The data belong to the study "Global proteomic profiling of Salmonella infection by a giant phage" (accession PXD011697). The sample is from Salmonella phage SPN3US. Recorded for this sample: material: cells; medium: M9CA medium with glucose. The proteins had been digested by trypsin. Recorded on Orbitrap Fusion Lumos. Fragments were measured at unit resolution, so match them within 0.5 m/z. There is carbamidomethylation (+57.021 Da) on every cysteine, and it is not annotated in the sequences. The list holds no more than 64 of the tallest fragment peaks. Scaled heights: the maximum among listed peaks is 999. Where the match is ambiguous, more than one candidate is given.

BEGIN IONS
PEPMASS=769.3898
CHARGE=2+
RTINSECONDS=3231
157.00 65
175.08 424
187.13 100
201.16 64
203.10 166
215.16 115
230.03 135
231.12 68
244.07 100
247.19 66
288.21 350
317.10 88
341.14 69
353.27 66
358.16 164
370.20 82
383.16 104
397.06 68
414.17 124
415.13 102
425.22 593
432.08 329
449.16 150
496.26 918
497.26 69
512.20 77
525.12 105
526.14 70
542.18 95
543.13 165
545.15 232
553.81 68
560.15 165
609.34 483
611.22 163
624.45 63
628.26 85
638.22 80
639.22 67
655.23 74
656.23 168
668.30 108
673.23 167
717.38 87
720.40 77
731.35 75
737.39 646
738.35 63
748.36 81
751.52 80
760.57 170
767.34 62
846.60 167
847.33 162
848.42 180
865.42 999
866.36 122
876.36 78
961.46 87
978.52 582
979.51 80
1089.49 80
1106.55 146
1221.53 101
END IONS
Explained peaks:
175.08 y1
288.21 y2
425.22 y3
496.26 y4
609.34 y5
737.39 y6
865.42 y7
978.52 y8
1106.55 y9
553.81 y9²⁺
1221.53 y10
611.22 y10²⁺
668.30 y11²⁺
203.10 b2
317.10 b3
432.08 b4
560.15 b5
673.23 b6
157.00 y1-H2O
720.40 y6-NH3
848.42 y7-NH3
1089.49 y9-NH3
414.17 b4-H2O
542.18 b5-H2O
543.13 b5-NH3
655.23 b6-H2O
656.23 b6-NH3
760.57 p-H2O²⁺
497.26 y4+i
738.35 y6+i
866.36 y7+i
979.51 y8+i
Likeliest peptide: SDNDQLQQIAHLR
Estimated confidence: high
Formula: C63H104N22O23; Calculated monoisotopic mass: 1536.7645 Da; Share of listed intensity explained: 72%; Bond coverage: 11 of 12; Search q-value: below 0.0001; Residues whose order the peaks leave open: S1-D2